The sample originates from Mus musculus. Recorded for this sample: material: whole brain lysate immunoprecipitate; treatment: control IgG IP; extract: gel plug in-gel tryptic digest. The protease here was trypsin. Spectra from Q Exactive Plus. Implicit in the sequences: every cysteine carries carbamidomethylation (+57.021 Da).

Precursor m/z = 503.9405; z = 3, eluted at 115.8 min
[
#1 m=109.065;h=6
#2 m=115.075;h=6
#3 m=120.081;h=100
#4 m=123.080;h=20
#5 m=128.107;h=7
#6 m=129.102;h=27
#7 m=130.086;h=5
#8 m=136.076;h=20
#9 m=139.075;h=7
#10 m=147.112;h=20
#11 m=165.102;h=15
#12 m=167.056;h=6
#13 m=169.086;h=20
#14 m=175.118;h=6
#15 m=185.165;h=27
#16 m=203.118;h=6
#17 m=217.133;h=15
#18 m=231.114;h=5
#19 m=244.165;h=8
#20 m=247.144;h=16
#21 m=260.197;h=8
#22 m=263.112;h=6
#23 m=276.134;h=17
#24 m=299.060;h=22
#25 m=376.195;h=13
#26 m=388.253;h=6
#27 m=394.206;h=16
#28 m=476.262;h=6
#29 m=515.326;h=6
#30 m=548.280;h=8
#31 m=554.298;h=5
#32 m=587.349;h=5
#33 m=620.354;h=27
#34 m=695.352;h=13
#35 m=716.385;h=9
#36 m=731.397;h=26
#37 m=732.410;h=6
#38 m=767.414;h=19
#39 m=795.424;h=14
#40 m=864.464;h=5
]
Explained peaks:
147.11  y(1) +K
260.20  y(2) +L
388.25  y(4) +GA
587.35  y(6) +QA
716.39  y(7) +E
394.21  b(3) +(+42.01)-THL
548.28  b(5) +PG
695.35  b(6) +F
129.10  y(1)-H2O
130.09  y(1)-NH3
263.11  b(2)-H2O
376.20  b(3)-H2O
120.08  Imm-F
Potential peptides:
- (+42.01)-THLPGFVEQAGALK (high)
Modified residues: acetylation on the N-terminus
Backbone bonds with an ion: 8 of 13
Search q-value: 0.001
Protein: Peroxiredoxin-5, mitochondrial (Prdx5, P99029)
Protein positions: 99-112
Organism: Mus musculus
Measured neutral mass: 1508.800 Da